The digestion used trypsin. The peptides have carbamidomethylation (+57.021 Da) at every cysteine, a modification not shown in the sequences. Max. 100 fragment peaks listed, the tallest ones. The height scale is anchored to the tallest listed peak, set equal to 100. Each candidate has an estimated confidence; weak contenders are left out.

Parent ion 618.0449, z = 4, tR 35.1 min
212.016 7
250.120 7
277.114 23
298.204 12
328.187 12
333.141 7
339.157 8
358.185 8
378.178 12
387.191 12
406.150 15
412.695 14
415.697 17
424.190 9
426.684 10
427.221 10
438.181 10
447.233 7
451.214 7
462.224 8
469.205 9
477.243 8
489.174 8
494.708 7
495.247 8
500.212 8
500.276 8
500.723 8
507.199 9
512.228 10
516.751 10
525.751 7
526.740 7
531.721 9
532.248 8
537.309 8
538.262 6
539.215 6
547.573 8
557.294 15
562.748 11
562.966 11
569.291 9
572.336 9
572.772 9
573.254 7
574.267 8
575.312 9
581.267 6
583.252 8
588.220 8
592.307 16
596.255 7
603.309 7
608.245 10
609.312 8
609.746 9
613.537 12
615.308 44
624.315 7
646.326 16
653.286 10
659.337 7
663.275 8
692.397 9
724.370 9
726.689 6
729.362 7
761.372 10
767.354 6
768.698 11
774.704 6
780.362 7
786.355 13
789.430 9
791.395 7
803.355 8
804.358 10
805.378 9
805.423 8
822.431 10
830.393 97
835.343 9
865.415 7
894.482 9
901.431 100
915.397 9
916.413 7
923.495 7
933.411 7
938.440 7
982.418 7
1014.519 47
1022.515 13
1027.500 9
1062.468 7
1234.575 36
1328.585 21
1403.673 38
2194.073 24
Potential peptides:
- FEETEEKTASGFVLAGASHETTK: fairly confident
Mods: none
Elemental formula: C107H165N27O40
Precursor mass error: -8.2 ppm
Intensity explained: 36%
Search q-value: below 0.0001
Labelled peaks:
ion	m/z
y9	901.431
y8	830.393
y10	1014.519
y5	615.308
b2	277.114
y8++	415.697
b3	406.150
y11++	557.294
y7++	387.191
y7-H2O++	378.178
precursor-H2O++++	613.537
b7-H2O++	438.181
b4	507.199
y13++	659.337
y15-H2O++	729.362
b11-H2O++	596.255
y9++	451.214
y22+++	774.704